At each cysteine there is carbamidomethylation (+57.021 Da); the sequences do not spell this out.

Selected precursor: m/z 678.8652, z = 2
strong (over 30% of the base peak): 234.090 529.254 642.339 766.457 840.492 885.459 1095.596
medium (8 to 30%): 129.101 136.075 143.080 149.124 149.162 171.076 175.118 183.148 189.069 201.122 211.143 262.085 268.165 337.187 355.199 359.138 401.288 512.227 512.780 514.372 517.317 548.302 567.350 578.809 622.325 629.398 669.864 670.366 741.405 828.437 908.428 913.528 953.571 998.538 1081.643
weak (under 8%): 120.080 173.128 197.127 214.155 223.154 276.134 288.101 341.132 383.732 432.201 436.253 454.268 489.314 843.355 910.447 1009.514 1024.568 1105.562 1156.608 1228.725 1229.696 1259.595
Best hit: LSDQFHDILIR
Confidence: secure
Alternative assignments: -
Calculated mass: 1355.7197 Da; Precursor mass error: -2.9 ppm; Share of listed intensity explained: 21%; Protein: Programmed cell death protein 6 (PDCD6, O75340); Location: 126-136; Taxon: Homo sapiens; Order not shown by the fragments: D3-Q4
Marked peaks: y_1 at 175.118 | y_3 at 401.288 | y_4 at 514.372 | y_5 at 629.398 | y_6 at 766.457 | y_6++ at 383.732 | y_7 at 913.528 | y_9 at 1156.608 | y_9++ at 578.809 | y_10++ at 622.325 | b_2 at 201.122 | b_7 at 843.355 | y_8-NH3++ at 512.780 | a_2 at 173.128 | precursor-H2O++ at 669.864 | F immonium at 120.080 | precursor-H2O++ iso1 at 670.366

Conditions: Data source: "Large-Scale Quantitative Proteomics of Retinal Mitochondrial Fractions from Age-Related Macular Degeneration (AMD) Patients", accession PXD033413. The sample originates from Homo sapiens. Conditions of this sample: material: retinal pigment epithelium, organelle-enriched fraction; clinical group: no AMD (Minnesota Grading System stage 1). Proteins were digested with trypsin. Run on Orbitrap Fusion Lumos.